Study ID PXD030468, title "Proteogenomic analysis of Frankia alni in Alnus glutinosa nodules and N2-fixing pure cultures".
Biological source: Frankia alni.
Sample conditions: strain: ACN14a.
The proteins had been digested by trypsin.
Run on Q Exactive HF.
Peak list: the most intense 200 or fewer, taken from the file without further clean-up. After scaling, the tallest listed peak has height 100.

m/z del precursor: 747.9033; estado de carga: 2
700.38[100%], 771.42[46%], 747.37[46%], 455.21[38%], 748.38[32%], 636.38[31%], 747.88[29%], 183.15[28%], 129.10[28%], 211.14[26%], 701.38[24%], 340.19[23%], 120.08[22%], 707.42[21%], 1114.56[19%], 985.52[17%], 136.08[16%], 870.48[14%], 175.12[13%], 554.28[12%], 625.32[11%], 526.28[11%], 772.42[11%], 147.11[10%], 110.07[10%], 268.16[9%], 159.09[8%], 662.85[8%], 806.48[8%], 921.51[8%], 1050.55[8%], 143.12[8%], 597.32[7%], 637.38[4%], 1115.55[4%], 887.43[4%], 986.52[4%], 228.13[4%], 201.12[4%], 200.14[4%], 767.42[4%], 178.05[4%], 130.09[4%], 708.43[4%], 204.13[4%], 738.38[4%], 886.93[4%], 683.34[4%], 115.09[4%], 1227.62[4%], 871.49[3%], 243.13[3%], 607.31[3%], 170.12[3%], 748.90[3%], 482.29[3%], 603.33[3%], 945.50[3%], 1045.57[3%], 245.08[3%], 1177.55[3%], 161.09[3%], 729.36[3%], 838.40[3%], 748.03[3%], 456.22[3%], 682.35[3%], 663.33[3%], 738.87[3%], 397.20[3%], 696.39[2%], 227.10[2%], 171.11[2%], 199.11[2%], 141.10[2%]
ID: GLPLEDVAPPAM[Oxidation]LR
Certainty: secure, 99%
Mods: oxidation on M12; Calculated monoisotopic mass: 1493.7912 Da; Precursor mass error: +0.6 ppm; Share of listed intensity explained: 53%; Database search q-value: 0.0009; From protein: Small ribosomal subunit protein uS5 (rpsE, Q0RRQ4); Location: 181-194; Observed mass: 1493.792 Da
Fragment matches: 175.12 -> y(1); 603.33 -> y(5); 700.38 -> y(6); 771.42 -> y(7); 870.48 -> y(8); 985.52 -> y(9); 1114.56 -> y(10); 1227.62 -> y(11); 662.85 -> y(12)(2+); 171.11 -> b(2); 268.16 -> b(3); 625.32 -> b(6); 636.38 -> y(6)-CH4SO; 683.34 -> y(6)-NH3; 921.51 -> y(9)-CH4SO; 1050.55 -> y(10)-CH4SO; 607.31 -> b(6)-H2O; 143.12 -> a(2); 597.32 -> a(6); 340.19 -> internal PLE; 455.21 -> internal PLED; 554.28 -> internal PLEDV; 456.22 -> internal PLED+i; 637.38 -> y(6)-CH4SO+i; 701.38 -> y(6)+i; 772.42 -> y(7)+i; 871.49 -> y(8)+i; 986.52 -> y(9)+i; 1115.55 -> y(10)+i